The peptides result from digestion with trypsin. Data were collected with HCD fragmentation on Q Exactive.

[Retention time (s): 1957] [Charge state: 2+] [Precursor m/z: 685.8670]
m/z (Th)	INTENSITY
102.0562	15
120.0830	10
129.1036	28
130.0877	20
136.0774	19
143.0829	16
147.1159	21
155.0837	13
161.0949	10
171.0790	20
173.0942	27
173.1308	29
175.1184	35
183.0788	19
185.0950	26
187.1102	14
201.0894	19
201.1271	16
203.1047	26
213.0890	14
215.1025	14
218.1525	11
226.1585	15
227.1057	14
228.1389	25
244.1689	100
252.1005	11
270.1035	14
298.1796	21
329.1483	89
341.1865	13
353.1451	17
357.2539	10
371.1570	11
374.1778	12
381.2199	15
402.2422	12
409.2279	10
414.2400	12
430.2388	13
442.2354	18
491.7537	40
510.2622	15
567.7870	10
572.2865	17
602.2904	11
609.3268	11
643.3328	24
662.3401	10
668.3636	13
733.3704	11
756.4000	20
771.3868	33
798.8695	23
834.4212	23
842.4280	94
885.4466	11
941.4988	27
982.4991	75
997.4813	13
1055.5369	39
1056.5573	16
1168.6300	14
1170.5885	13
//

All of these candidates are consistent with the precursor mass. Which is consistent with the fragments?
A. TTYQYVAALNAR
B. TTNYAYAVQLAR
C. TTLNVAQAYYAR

The answer is C. Series b and y, matched ions: 3 for A, 3 for B and 8 for C.

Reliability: firm, 99%
Fragment matches:
175.1184	y1
409.2279	y3
572.2865	y4
643.3328	y5
771.3868	y6
842.4280	y7
941.4988	y8
1055.5369	y9
1168.6300	y10
203.1047	b2
430.2388	b4
185.0950	b2-H2O
298.1796	b3-H2O
402.2422	a4
136.0774	Y immonium